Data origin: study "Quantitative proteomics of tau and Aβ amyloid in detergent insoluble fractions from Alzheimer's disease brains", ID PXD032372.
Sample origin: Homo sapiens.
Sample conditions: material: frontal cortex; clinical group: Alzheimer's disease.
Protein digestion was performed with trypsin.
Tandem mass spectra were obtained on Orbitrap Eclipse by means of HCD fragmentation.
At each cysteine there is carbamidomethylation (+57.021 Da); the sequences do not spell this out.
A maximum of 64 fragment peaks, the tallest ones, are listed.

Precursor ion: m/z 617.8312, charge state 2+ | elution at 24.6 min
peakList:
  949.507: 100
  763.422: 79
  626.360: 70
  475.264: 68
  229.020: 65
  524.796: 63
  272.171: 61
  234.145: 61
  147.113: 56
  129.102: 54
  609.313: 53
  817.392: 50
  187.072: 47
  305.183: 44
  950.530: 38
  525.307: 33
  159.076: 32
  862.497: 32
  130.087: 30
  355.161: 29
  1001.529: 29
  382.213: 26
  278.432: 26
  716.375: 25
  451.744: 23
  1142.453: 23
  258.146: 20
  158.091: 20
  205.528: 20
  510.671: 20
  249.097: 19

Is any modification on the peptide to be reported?
Yes, report deamidation on N1.

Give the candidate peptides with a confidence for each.
- N[Deamidated]AVSVHHALASK (confidence 98%)

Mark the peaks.
- y1-H2O, 129.102
- y1-NH3, 130.087
- y1, 147.113
- a2, 159.076
- b2, 187.072
- y2, 234.145
- a3, 258.146
- y3, 305.183
- b4-H2O, 355.161
- y7++, 382.213
- y9++, 475.264
- y10++, 524.796
- prec-NH3++, 609.313
- y6, 626.360
- y7, 763.422
- b8, 817.392
- y8, 862.497
- y9, 949.507
- b10, 1001.529

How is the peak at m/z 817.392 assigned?
m/z 817.392 corresponds to b8, i.e. the first 8 residues (NAVSVHHA), charge 1+.